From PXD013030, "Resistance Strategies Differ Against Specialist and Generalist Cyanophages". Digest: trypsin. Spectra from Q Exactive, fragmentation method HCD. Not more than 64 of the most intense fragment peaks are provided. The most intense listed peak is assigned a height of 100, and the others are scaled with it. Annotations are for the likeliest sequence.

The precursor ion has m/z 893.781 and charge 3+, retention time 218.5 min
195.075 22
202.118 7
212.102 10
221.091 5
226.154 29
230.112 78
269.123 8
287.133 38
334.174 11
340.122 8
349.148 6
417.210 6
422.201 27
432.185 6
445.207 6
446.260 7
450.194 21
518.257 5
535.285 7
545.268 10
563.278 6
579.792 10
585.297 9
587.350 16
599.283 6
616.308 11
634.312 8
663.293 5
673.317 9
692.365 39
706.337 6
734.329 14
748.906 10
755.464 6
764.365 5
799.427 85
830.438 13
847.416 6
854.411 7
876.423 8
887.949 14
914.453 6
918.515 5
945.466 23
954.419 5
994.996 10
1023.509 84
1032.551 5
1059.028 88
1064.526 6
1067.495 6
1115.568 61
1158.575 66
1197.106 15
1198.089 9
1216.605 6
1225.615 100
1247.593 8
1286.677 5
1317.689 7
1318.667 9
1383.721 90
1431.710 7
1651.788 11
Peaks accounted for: {"a2": 202.118, "b2-H2O": 212.102, "GY internal": 221.091, "PK internal": 226.154, "b2": 230.112, "b3-H2O": 269.123, "b3": 287.133, "GYL internal": 334.174, "QGY internal": 349.148, "a4": 422.201, "b4-H2O": 432.185, "b4": 450.194, "a5": 535.285, "b5-H2O": 545.268, "b5": 563.278, "y10^2": 579.792, "PKPFD internal": 585.297, "y5": 587.350, "b6-H2O": 616.308, "b6": 634.312, "y12^2": 692.365, "y13^2": 748.906, "y7": 799.427, "y14^2": 830.438, "y15^2": 887.949, "y8": 914.453, "y16^2": 945.466, "y17^2": 994.996, "y18^2": 1023.509, "y19^2": 1059.028, "y20^2": 1115.568, "y10": 1158.575, "y21^2": 1197.106, "y22-H2O^2": 1216.605, "y22^2": 1225.615, "y11": 1286.677, "y12": 1383.721}
Candidate: TQGYLAGVDDYIPKPFDPDELVAR (confidence 0.99)
Mods: none
Elemental formula: C122H183N29O39
Share of listed intensity explained: 83%
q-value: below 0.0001
Residues the ladder does not order: T1-Q2, P15-F16, P18-D19, E20-R24